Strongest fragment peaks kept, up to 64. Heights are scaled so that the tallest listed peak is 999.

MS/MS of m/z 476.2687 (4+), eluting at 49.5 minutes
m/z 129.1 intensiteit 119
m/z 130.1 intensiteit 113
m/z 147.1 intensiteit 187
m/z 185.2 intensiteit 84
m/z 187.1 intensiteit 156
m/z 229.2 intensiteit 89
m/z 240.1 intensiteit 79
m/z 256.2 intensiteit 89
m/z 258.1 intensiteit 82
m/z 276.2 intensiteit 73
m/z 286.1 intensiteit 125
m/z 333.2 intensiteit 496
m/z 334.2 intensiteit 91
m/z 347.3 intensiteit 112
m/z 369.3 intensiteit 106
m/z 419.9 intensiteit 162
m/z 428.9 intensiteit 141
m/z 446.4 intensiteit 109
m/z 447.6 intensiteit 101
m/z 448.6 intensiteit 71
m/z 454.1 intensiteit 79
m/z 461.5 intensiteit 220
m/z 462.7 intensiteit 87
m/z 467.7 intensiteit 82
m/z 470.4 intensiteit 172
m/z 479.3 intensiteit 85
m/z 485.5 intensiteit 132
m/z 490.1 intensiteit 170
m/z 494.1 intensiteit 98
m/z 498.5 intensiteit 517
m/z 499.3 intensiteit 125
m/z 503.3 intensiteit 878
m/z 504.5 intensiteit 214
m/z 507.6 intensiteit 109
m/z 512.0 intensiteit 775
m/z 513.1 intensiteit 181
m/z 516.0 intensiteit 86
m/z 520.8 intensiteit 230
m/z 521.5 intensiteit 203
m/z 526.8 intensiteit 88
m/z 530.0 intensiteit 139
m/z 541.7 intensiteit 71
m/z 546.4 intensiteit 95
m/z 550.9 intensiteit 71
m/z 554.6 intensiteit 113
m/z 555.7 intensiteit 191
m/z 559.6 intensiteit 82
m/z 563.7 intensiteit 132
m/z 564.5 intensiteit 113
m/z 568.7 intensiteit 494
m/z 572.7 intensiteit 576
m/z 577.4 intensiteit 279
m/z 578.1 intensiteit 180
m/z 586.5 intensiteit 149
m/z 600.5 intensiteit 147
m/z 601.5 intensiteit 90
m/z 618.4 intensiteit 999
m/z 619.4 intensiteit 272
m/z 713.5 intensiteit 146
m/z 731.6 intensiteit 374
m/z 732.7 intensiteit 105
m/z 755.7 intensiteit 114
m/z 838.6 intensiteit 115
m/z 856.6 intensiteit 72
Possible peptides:
1) VRIEKETTTIIDGLGEK	very strong, 99%
Modifications: none
Formula: C82H144N22O29
Mass error: -0.7 ppm
Precursor neutral mass: 1901.046 Da
Explained peaks: y1 = 147.1, y2 = 276.2, y3 = 333.2, y4 = 446.4, y5 = 503.3, y6 = 618.4, y7 = 731.6, y14(3+) = 512.0, b2 = 256.2, b3 = 369.3, b3(2+) = 185.2, b4 = 498.5, b6 = 755.7, b7 = 856.6, b8(2+) = 479.3, b9(2+) = 530.0, b10(2+) = 586.5, y7-18 = 713.5, b7-18 = 838.6, b8-18(2+) or a4 = 470.4, b4 isotope = 499.3, y6 isotope = 619.4, y7 isotope = 732.7

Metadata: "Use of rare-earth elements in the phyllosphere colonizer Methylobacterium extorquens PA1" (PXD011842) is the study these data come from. Taxon: Methylorubrum extorquens PA1. Sample conditions: strain: PA1; material: bacterial cells. Proteins were cut into peptides with trypsin. The mass spectrometer used was Orbitrap Fusion, with HCD as the fragmentation method. Fragment m/z values are accurate only to about 0.5.